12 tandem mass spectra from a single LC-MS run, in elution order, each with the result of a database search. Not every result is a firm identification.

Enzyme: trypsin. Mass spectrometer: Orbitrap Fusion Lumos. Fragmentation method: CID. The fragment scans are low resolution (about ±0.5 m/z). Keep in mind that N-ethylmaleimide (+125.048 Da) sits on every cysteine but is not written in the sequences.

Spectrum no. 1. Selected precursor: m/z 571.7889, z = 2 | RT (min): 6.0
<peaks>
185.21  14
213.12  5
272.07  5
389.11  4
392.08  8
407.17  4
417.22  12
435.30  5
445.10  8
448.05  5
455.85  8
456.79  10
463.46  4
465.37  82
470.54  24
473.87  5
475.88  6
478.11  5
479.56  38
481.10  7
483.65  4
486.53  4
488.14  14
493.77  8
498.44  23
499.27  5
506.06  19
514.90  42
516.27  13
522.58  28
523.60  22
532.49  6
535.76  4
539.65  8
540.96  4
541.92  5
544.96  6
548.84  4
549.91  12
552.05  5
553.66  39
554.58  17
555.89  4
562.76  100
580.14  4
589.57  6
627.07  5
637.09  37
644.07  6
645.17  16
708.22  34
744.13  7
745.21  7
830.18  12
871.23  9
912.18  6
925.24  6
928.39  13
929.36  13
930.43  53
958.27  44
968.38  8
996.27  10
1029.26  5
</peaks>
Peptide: LASYAGTSSTGK (almost certain)
Assignments:
<peaks>
185.21  14 b2
213.12  5 ?
272.07  5 b3
389.11  4 ?
392.08  8 y4
407.17  4 a4
417.22  12 b4-18
435.30  5 ?
445.10  8 ?
448.05  5 ?
455.85  8 ?
456.79  10 ?
463.46  4 ?
465.37  82 ?
470.54  24 y10-18^2+
473.87  5 ?
475.88  6 ?
478.11  5 a5
479.56  38 y10^2+
481.10  7 ?
483.65  4 ?
486.53  4 ?
488.14  14 b5-18
493.77  8 ?
498.44  23 ?
499.27  5 ?
506.06  19 b5
514.90  42 y11^2+
516.27  13 ?
522.58  28 ?
523.60  22 ?
532.49  6 ?
535.76  4 ?
539.65  8 ?
540.96  4 ?
541.92  5 ?
544.96  6 ?
548.84  4 ?
549.91  12 ?
552.05  5 ?
553.66  39 ?
554.58  17 ?
555.89  4 ?
562.76  100 p-18^2+
580.14  4 y6
589.57  6 ?
627.07  5 ?
637.09  37 y7
644.07  6 ?
645.17  16 ?
708.22  34 y8
744.13  7 ?
745.21  7 ?
830.18  12 ?
871.23  9 y9
912.18  6 ?
925.24  6 ?
928.39  13 ?
929.36  13 ?
930.43  53 ?
958.27  44 y10
968.38  8 a11
996.27  10 b11
1029.26  5 y11
</peaks>

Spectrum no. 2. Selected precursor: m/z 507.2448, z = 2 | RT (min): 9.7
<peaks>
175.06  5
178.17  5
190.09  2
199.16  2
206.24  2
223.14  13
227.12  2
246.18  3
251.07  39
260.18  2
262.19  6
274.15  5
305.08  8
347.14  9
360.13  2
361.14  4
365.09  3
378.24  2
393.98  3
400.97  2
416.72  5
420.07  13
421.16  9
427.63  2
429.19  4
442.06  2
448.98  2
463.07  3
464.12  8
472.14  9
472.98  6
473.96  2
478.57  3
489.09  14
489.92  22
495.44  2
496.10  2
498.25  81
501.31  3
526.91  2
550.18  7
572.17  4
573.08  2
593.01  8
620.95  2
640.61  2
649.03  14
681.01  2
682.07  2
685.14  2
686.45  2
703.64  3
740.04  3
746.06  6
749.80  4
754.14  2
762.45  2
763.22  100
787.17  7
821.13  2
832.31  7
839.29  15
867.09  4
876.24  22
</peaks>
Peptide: HLNVEMDR (highly likely)
Assignments:
<peaks>
175.06  5 y1
178.17  5 ?
190.09  2 ?
199.16  2 ?
206.24  2 ?
223.14  13 a2
227.12  2 ?
246.18  3 ?
251.07  39 b2
260.18  2 ?
262.19  6 ?
274.15  5 ?
305.08  8 ?
347.14  9 b3-18
360.13  2 ?
361.14  4 ?
365.09  3 b3
378.24  2 ?
393.98  3 ?
400.97  2 ?
416.72  5 ?
420.07  13 b7^2+
421.16  9 ?
427.63  2 ?
429.19  4 ?
442.06  2 ?
448.98  2 ?
463.07  3 ?
464.12  8 b4
472.14  9 ?
472.98  6 ?
473.96  2 ?
478.57  3 ?
489.09  14 ?
489.92  22 ?
495.44  2 ?
496.10  2 ?
498.25  81 p-18^2+
501.31  3 ?
526.91  2 ?
550.18  7 y4
572.17  4 ?
573.08  2 ?
593.01  8 ?
620.95  2 ?
640.61  2 ?
649.03  14 y5
681.01  2 ?
682.07  2 ?
685.14  2 ?
686.45  2 ?
703.64  3 ?
740.04  3 ?
746.06  6 ?
749.80  4 ?
754.14  2 ?
762.45  2 ?
763.22  100 y6
787.17  7 ?
821.13  2 ?
832.31  7 ?
839.29  15 b7
867.09  4 ?
876.24  22 y7
</peaks>

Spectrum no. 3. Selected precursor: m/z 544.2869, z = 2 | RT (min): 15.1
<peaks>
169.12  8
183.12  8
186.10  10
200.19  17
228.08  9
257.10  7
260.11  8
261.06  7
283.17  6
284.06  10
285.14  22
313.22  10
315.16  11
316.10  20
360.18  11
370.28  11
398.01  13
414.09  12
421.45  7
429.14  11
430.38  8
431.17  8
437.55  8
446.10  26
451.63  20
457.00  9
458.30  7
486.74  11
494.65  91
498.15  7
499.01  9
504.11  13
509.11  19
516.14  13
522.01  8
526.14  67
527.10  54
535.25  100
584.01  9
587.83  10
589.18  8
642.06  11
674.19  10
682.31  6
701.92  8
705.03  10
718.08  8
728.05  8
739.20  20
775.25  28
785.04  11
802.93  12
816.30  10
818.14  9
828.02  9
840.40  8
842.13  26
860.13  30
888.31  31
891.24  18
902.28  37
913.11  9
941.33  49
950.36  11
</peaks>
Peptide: unknown

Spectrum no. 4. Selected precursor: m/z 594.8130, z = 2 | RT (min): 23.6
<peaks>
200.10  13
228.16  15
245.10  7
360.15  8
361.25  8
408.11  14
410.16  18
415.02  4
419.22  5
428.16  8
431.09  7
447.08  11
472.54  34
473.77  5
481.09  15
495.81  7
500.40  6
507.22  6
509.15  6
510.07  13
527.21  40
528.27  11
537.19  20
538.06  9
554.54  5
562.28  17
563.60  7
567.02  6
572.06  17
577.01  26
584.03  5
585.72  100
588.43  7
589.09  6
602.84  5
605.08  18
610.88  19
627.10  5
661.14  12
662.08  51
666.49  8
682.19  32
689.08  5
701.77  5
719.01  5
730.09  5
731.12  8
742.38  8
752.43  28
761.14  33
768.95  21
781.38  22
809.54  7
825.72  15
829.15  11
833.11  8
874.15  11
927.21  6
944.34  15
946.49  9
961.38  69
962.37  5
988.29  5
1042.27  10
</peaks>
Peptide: NISLVGGTGDAGK (highly likely)
Assignments:
<peaks>
200.10  13 a2
228.16  15 b2
245.10  7 ?
360.15  8 ?
361.25  8 ?
408.11  14 ?
410.16  18 b4-18
415.02  4 ?
419.22  5 ?
428.16  8 b4
431.09  7 ?
447.08  11 y5
472.54  34 ?
473.77  5 ?
481.09  15 y11^2+
495.81  7 ?
500.40  6 ?
507.22  6 ?
509.15  6 b5-18
510.07  13 b5-17
527.21  40 b5
528.27  11 b5 isotope
537.19  20 ?
538.06  9 ?
554.54  5 ?
562.28  17 ?
563.60  7 ?
567.02  6 ?
572.06  17 ?
577.01  26 ?
584.03  5 b6
585.72  100 p-18^2+
588.43  7 ?
589.09  6 ?
602.84  5 ?
605.08  18 y7
610.88  19 ?
627.10  5 ?
661.14  12 ?
662.08  51 y8
666.49  8 ?
682.19  32 ?
689.08  5 ?
701.77  5 ?
719.01  5 ?
730.09  5 ?
731.12  8 ?
742.38  8 b8
752.43  28 ?
761.14  33 y9
768.95  21 ?
781.38  22 b9-18
809.54  7 ?
825.72  15 ?
829.15  11 ?
833.11  8 ?
874.15  11 y10
927.21  6 ?
944.34  15 y11-17
946.49  9 ?
961.38  69 y11
962.37  5 y11 isotope
988.29  5 ?
1042.27  10 b12
</peaks>

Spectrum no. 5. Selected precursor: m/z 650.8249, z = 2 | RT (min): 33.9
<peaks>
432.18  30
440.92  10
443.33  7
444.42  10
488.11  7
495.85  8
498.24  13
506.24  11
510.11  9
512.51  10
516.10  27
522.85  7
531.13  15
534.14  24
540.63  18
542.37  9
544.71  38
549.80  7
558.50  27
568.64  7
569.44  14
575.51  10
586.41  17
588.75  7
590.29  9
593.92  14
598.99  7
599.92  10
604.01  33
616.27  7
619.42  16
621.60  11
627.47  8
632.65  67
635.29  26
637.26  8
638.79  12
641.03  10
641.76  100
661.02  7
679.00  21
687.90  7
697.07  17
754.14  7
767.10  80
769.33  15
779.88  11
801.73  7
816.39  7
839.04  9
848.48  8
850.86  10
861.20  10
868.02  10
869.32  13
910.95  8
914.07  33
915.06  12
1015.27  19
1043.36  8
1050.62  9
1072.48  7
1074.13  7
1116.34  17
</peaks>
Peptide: LATTFYGDPTSK (highly likely)
Assignments:
<peaks>
432.18  30 y4
440.92  10 ?
443.33  7 ?
444.42  10 ?
488.11  7 ?
495.85  8 ?
498.24  13 ?
506.24  11 ?
510.11  9 ?
512.51  10 ?
516.10  27 b5-18
522.85  7 ?
531.13  15 ?
534.14  24 b5
540.63  18 ?
542.37  9 ?
544.71  38 ?
549.80  7 ?
558.50  27 ?
568.64  7 ?
569.44  14 ?
575.51  10 ?
586.41  17 ?
588.75  7 ?
590.29  9 ?
593.92  14 ?
598.99  7 ?
599.92  10 ?
604.01  33 y6
616.27  7 ?
619.42  16 ?
621.60  11 ?
627.47  8 ?
632.65  67 ?
635.29  26 ?
637.26  8 ?
638.79  12 ?
641.03  10 ?
641.76  100 p-18^2+
661.02  7 ?
679.00  21 ?
687.90  7 ?
697.07  17 b6
754.14  7 b7
767.10  80 y7
769.33  15 ?
779.88  11 ?
801.73  7 ?
816.39  7 ?
839.04  9 ?
848.48  8 ?
850.86  10 ?
861.20  10 ?
868.02  10 ?
869.32  13 b8
910.95  8 ?
914.07  33 y8
915.06  12 y8 isotope
1015.27  19 y9
1043.36  8 ?
1050.62  9 ?
1072.48  7 ?
1074.13  7 ?
1116.34  17 y10
</peaks>

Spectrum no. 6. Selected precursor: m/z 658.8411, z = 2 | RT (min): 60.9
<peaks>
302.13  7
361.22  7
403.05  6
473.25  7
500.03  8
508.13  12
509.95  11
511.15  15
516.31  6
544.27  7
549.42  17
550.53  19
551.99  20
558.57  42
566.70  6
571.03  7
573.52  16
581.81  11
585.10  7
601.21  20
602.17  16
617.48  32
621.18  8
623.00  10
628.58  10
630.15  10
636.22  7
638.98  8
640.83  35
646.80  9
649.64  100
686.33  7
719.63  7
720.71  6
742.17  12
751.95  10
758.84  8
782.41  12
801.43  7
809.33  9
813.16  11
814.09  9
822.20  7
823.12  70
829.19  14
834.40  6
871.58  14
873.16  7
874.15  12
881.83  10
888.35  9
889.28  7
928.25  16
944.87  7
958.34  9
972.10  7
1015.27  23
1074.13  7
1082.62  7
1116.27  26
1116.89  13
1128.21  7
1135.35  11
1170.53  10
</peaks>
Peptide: SITSGESFFITK (highly likely)
Assignments:
<peaks>
302.13  7 ?
361.22  7 ?
403.05  6 ?
473.25  7 ?
500.03  8 ?
508.13  12 y4
509.95  11 ?
511.15  15 ?
516.31  6 ?
544.27  7 ?
549.42  17 ?
550.53  19 ?
551.99  20 ?
558.57  42 y10^2+
566.70  6 ?
571.03  7 ?
573.52  16 ?
581.81  11 ?
585.10  7 ?
601.21  20 ?
602.17  16 ?
617.48  32 ?
621.18  8 ?
623.00  10 ?
628.58  10 ?
630.15  10 ?
636.22  7 ?
638.98  8 ?
640.83  35 ?
646.80  9 ?
649.64  100 p-18^2+
686.33  7 ?
719.63  7 ?
720.71  6 ?
742.17  12 y6
751.95  10 ?
758.84  8 ?
782.41  12 ?
801.43  7 ?
809.33  9 ?
813.16  11 ?
814.09  9 ?
822.20  7 ?
823.12  70 ?
829.19  14 ?
834.40  6 ?
871.58  14 ?
873.16  7 ?
874.15  12 ?
881.83  10 ?
888.35  9 ?
889.28  7 ?
928.25  16 y8
944.87  7 ?
958.34  9 ?
972.10  7 ?
1015.27  23 y9
1074.13  7 ?
1082.62  7 ?
1116.27  26 y10
1116.89  13 ?
1128.21  7 ?
1135.35  11 ?
1170.53  10 ?
</peaks>

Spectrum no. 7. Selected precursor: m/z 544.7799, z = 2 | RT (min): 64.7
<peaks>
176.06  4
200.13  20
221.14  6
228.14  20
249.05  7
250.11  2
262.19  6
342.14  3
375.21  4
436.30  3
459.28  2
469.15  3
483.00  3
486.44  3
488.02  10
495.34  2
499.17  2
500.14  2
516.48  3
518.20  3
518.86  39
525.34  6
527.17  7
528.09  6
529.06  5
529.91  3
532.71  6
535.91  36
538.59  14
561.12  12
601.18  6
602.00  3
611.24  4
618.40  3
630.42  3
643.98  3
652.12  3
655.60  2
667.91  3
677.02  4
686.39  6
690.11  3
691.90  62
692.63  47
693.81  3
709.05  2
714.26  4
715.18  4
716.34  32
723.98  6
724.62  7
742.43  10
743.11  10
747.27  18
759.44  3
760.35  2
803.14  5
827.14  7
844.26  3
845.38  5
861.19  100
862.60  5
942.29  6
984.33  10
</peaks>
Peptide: NINWWLDK (highly likely)
Assignments:
<peaks>
176.06  4 ?
200.13  20 a2
221.14  6 ?
228.14  20 b2
249.05  7 ?
250.11  2 ?
262.19  6 y2
342.14  3 b3
375.21  4 y3
436.30  3 ?
459.28  2 ?
469.15  3 ?
483.00  3 ?
486.44  3 ?
488.02  10 y7^2+
495.34  2 ?
499.17  2 ?
500.14  2 ?
516.48  3 ?
518.20  3 ?
518.86  39 ?
525.34  6 ?
527.17  7 ?
528.09  6 ?
529.06  5 ?
529.91  3 ?
532.71  6 ?
535.91  36 p-18^2+
538.59  14 ?
561.12  12 y4
601.18  6 ?
602.00  3 ?
611.24  4 ?
618.40  3 ?
630.42  3 ?
643.98  3 ?
652.12  3 ?
655.60  2 ?
667.91  3 ?
677.02  4 ?
686.39  6 ?
690.11  3 ?
691.90  62 ?
692.63  47 ?
693.81  3 ?
709.05  2 ?
714.26  4 b5
715.18  4 ?
716.34  32 ?
723.98  6 ?
724.62  7 ?
742.43  10 ?
743.11  10 ?
747.27  18 y5
759.44  3 ?
760.35  2 ?
803.14  5 ?
827.14  7 b6
844.26  3 y6-17
845.38  5 ?
861.19  100 y6
862.60  5 ?
942.29  6 b7
984.33  10 ?
</peaks>

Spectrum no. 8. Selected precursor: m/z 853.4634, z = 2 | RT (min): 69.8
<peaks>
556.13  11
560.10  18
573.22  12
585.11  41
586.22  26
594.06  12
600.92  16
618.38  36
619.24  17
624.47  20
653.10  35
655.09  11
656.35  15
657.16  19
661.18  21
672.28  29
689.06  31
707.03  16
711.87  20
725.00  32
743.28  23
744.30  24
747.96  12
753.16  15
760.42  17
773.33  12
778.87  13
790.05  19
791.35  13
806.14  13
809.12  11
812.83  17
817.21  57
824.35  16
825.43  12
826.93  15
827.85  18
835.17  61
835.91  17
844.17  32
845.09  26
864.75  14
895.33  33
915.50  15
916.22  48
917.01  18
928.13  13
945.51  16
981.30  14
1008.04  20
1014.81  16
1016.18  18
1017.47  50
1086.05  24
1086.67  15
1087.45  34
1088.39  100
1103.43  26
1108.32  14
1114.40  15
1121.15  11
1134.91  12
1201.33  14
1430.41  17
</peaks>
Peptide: TQYNIAVVGVTGAVGTR (about even)
Assignments:
<peaks>
556.13  11 ?
560.10  18 y6
573.22  12 ?
585.11  41 ?
586.22  26 ?
594.06  12 ?
600.92  16 ?
618.38  36 ?
619.24  17 ?
624.47  20 ?
653.10  35 ?
655.09  11 ?
656.35  15 ?
657.16  19 y14^2+
661.18  21 y7
672.28  29 ?
689.06  31 ?
707.03  16 ?
711.87  20 ?
725.00  32 ?
743.28  23 ?
744.30  24 ?
747.96  12 ?
753.16  15 ?
760.42  17 ?
773.33  12 ?
778.87  13 ?
790.05  19 b7
791.35  13 ?
806.14  13 ?
809.12  11 ?
812.83  17 ?
817.21  57 y9
824.35  16 ?
825.43  12 ?
826.93  15 ?
827.85  18 ?
835.17  61 ?
835.91  17 ?
844.17  32 p-18^2+
845.09  26 ?
864.75  14 ?
895.33  33 ?
915.50  15 ?
916.22  48 y10
917.01  18 ?
928.13  13 ?
945.51  16 ?
981.30  14 ?
1008.04  20 ?
1014.81  16 ?
1016.18  18 ?
1017.47  50 ?
1086.05  24 ?
1086.67  15 ?
1087.45  34 ?
1088.39  100 ?
1103.43  26 ?
1108.32  14 ?
1114.40  15 ?
1121.15  11 ?
1134.91  12 ?
1201.33  14 ?
1430.41  17 b15
</peaks>

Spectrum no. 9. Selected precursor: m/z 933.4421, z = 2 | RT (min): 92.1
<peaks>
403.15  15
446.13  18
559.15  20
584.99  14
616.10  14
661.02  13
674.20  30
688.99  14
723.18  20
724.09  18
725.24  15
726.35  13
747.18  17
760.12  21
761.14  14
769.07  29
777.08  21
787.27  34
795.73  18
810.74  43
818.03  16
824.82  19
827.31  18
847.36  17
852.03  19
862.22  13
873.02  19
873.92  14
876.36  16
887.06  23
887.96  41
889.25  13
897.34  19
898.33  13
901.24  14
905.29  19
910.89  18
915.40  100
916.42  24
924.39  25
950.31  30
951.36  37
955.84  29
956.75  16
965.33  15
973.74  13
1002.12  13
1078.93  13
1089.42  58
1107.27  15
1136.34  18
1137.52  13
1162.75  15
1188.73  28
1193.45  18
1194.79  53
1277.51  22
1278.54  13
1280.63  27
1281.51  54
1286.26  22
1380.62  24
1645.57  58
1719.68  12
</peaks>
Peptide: unidentified

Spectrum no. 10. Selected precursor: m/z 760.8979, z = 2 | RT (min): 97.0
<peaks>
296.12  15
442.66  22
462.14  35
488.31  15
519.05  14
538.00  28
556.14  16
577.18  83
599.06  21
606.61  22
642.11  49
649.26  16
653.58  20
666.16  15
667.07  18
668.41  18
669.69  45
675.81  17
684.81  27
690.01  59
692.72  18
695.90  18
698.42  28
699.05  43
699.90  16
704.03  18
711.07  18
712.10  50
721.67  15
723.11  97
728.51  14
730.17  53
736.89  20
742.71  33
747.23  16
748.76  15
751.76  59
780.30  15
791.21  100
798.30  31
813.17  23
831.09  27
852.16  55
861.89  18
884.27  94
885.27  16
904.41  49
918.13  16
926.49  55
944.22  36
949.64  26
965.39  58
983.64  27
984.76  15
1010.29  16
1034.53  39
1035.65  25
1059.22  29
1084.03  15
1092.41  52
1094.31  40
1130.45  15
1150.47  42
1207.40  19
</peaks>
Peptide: LSLLELEGFQEDK (almost certain)
Assignments:
<peaks>
296.12  15 b3-18
442.66  22 ?
462.14  35 ?
488.31  15 ?
519.05  14 y4
538.00  28 ?
556.14  16 b5
577.18  83 ?
599.06  21 ?
606.61  22 ?
642.11  49 ?
649.26  16 ?
653.58  20 ?
666.16  15 y5
667.07  18 ?
668.41  18 ?
669.69  45 ?
675.81  17 ?
684.81  27 ?
690.01  59 ?
692.72  18 ?
695.90  18 ?
698.42  28 ?
699.05  43 ?
699.90  16 ?
704.03  18 ?
711.07  18 ?
712.10  50 ?
721.67  15 ?
723.11  97 y6
728.51  14 ?
730.17  53 ?
736.89  20 ?
742.71  33 ?
747.23  16 ?
748.76  15 ?
751.76  59 p-18^2+
780.30  15 b7-18
791.21  100 ?
798.30  31 b7
813.17  23 ?
831.09  27 ?
852.16  55 y7
861.89  18 ?
884.27  94 ?
885.27  16 ?
904.41  49 ?
918.13  16 ?
926.49  55 ?
944.22  36 ?
949.64  26 ?
965.39  58 y8
983.64  27 ?
984.76  15 ?
1010.29  16 ?
1034.53  39 ?
1035.65  25 ?
1059.22  29 ?
1084.03  15 ?
1092.41  52 ?
1094.31  40 y9
1130.45  15 b10
1150.47  42 ?
1207.40  19 y10
</peaks>

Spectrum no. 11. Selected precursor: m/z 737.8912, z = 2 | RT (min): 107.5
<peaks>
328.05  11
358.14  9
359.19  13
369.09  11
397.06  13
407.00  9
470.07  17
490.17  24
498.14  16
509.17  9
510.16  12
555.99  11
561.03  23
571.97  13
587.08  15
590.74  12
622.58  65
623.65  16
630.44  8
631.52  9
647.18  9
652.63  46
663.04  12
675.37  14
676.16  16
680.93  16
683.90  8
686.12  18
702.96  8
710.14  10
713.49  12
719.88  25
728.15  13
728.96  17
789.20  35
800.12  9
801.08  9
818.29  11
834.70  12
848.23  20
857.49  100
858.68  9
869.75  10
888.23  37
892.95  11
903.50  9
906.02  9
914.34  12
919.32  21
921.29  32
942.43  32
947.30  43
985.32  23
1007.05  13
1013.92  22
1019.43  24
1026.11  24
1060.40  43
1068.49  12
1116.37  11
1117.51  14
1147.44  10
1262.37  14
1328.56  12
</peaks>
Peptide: EEGVIFDLLTNPK (about even)
Assignments:
<peaks>
328.05  11 ?
358.14  9 y3
359.19  13 ?
369.09  11 ?
397.06  13 b4-18
407.00  9 ?
470.07  17 ?
490.17  24 ?
498.14  16 ?
509.17  9 ?
510.16  12 b5-18
555.99  11 ?
561.03  23 ?
571.97  13 ?
587.08  15 ?
590.74  12 ?
622.58  65 ?
623.65  16 ?
630.44  8 ?
631.52  9 ?
647.18  9 ?
652.63  46 ?
663.04  12 ?
675.37  14 b6
676.16  16 ?
680.93  16 ?
683.90  8 ?
686.12  18 ?
702.96  8 ?
710.14  10 ?
713.49  12 ?
719.88  25 ?
728.15  13 ?
728.96  17 p-18^2+
789.20  35 ?
800.12  9 ?
801.08  9 ?
818.29  11 ?
834.70  12 ?
848.23  20 ?
857.49  100 ?
858.68  9 ?
869.75  10 ?
888.23  37 ?
892.95  11 ?
903.50  9 b8
906.02  9 ?
914.34  12 ?
919.32  21 ?
921.29  32 ?
942.43  32 ?
947.30  43 y8
985.32  23 ?
1007.05  13 ?
1013.92  22 ?
1019.43  24 ?
1026.11  24 ?
1060.40  43 y9
1068.49  12 ?
1116.37  11 ?
1117.51  14 b10
1147.44  10 ?
1262.37  14 ?
1328.56  12 b12
</peaks>

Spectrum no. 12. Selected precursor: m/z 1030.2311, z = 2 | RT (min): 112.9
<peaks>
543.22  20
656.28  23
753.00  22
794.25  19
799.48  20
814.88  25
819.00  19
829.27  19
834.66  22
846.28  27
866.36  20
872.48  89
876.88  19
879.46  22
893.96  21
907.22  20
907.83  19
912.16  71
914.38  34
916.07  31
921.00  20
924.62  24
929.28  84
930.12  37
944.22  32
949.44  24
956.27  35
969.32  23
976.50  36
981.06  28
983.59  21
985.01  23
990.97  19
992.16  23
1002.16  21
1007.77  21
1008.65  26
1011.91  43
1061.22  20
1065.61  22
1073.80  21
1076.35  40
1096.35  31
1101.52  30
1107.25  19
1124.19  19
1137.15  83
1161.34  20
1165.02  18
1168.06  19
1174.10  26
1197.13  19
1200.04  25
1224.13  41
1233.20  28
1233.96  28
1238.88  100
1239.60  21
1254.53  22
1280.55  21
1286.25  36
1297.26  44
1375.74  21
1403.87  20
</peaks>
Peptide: no confident match